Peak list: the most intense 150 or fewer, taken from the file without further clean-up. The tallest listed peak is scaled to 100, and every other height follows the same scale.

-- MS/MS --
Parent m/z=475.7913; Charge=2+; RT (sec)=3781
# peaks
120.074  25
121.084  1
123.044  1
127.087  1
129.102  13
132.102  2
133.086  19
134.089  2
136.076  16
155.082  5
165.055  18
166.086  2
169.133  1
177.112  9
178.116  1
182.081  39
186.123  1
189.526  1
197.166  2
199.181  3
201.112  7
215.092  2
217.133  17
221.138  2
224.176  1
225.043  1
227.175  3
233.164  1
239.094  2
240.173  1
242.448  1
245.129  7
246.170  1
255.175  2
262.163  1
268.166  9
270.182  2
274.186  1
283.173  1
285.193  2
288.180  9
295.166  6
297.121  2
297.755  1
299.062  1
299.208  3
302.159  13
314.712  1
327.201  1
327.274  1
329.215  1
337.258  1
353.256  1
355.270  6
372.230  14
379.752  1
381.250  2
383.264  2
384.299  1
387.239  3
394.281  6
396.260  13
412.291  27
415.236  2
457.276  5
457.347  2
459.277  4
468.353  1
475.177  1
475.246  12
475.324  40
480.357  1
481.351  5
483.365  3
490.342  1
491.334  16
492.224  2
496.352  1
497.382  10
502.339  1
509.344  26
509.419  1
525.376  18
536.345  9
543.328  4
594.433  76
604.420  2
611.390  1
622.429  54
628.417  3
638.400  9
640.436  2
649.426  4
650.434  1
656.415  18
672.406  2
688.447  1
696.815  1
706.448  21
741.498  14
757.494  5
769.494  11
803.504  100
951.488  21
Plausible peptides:
1) FPGIKLIY, probability 99%
Modifications: none; Precursor error: +4.6 ppm; Bonds covered: 7 of 7; Residues the ladder does not order: none
Interpreted peaks: 136.076 imm. Y, 182.081 y1, 217.133 a2, 245.129 b2, 268.166 internal-PGI, 295.166 y2, 299.208 internal-GIK, 355.270 internal-IKL, 387.239 a4, 396.260 internal-PGIK, 412.291 internal-GIKL, 415.236 b4, 468.353 internal-IKLI, 509.344 internal-PGIKL, 536.345 y4, 543.328 b5, 622.429 internal-PGIKLI, 628.417 a6, 638.400 b6-H2O, 649.426 y5, 650.434 y5 13C, 656.415 b6, 706.448 y6, 769.494 b7, 803.504 y7

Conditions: Sample species: Homo sapiens. Sample details: strain: C1R.B*35:01; material: B-lymphoblastoid cells; genotype: transfected with HLA-B*35:01; treatment: uninfected; extract: HLA class I peptides immunopurified with W6/32 antibody; fraction: pool 5. No digest: the peptides were measured without adding a protease. Acquisition instrument: Q Exactive.